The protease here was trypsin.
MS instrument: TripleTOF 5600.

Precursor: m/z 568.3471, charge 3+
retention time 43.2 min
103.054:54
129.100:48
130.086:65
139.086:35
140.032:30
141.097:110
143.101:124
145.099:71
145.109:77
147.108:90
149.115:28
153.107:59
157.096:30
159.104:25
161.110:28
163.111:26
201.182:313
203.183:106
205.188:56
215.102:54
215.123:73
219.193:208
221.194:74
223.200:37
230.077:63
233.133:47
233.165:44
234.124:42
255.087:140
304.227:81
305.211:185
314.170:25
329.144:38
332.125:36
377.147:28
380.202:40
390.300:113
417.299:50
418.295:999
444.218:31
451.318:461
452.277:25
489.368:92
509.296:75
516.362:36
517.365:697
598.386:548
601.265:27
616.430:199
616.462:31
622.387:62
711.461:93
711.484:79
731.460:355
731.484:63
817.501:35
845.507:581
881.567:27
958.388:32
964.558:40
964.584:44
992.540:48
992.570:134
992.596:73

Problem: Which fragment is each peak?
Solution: y1 +K[iTRAQ8plex] = 451.32; y2 +F = 598.39; y3 +L = 711.46; b1 +[iTRAQ8plex]-L = 418.30; b2 +V = 517.37; b3 +V = 616.43; b4 +D = 731.46; b5 +N = 845.51; b6 +F = 992.57; a1 = 390.30; a2 = 489.37; internal VD = 215.10; internal DN = 230.08; internal VVD = 314.17; internal VDN = 329.14; internal DNF = 377.15; cleaved tag = 305.21

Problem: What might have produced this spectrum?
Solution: [iTRAQ8plex]-LVVDNFLFK[iTRAQ8plex], high

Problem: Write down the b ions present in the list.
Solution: b1, b2, b3, b4, b5 and b6.

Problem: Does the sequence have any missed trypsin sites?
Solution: None.

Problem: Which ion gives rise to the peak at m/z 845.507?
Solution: What appears at m/z 845.507 is b5, namely the first 5 residues (LVVDN), charge 1+.